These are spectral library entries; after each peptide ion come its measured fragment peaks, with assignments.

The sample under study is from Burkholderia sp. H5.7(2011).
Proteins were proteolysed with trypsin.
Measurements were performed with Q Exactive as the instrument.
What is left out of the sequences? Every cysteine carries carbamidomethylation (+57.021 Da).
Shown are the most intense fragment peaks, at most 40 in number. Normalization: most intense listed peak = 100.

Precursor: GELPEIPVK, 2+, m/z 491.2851
70.0657 22 imm(P)
72.0813 8 imm(V)
84.0449 3 imm(E-H2O)
84.0812 5 imm(K-NH3)
86.0968 100 imm(L/I)
102.0551 4 imm(E)
120.0811 3
129.1021 12 y1-H2O
130.0865 6 y1-NH3
136.0758 5
141.0656 11
147.1125 18 y1
157.1340 2
159.0762 23 a2
169.1332 5 int PV-CO
175.1183 4
183.1500 2 int LP-CO
187.0710 48 b2
197.1281 7 int PV
211.1448 2 int LP
227.1021 14 int PE
254.1498 2
300.1549 3 b3
340.1860 9 int ELP
341.7097 12 y6 2+
342.2116 29
343.2335 43 y3
364.2154 11
370.2148 6
438.2411 2
456.3185 8 y4
457.3206 11
474.2783 3
585.3604 3 y5
586.3647 5
642.3702 2
682.4117 20 y6
683.4156 49
727.4241 4
796.4946 6
Conf.: 0.99